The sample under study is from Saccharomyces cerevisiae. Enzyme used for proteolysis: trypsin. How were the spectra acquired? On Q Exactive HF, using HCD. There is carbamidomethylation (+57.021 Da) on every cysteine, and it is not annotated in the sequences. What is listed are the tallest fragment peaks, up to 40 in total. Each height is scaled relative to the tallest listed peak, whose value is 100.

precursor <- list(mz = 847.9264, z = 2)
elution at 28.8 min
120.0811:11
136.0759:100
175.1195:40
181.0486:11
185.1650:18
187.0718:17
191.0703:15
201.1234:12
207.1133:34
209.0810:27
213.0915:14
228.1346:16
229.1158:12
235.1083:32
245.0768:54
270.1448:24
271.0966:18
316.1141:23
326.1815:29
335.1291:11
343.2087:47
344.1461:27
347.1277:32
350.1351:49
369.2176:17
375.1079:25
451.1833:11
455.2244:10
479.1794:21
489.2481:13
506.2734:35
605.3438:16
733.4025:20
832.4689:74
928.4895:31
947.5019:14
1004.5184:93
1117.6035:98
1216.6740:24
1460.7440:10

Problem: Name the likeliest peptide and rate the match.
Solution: YADEVLGDVQVYPAR (confident)

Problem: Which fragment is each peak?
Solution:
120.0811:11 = ?
136.0759:100 = imm. Y
175.1195:40 = y_1
181.0486:11 = ?
185.1650:18 = ?
187.0718:17 = int(AD)
191.0703:15 = ?
201.1234:12 = ?
207.1133:34 = a_2
209.0810:27 = ?
213.0915:14 = ?
228.1346:16 = int(VQ)
229.1158:12 = ?
235.1083:32 = b_2
245.0768:54 = int(DE)
270.1448:24 = ?
271.0966:18 = ?
316.1141:23 = int(ADE)
326.1815:29 = y_3-NH3
335.1291:11 = ?
343.2087:47 = y_3
344.1461:27 = int(DEV)
347.1277:32 = ?
350.1351:49 = b_3
369.2176:17 = ?
375.1079:25 = ?
451.1833:11 = a_4
455.2244:10 = ?
479.1794:21 = b_4
489.2481:13 = y_4-NH3
506.2734:35 = y_4
605.3438:16 = y_5
733.4025:20 = y_6
832.4689:74 = y_7
928.4895:31 = ?
947.5019:14 = y_8
1004.5184:93 = y_9
1117.6035:98 = y_10
1216.6740:24 = y_11
1460.7440:10 = y_13

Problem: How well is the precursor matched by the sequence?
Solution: Taking 847.9229 as the calculated m/z, the error equals +4.2 ppm.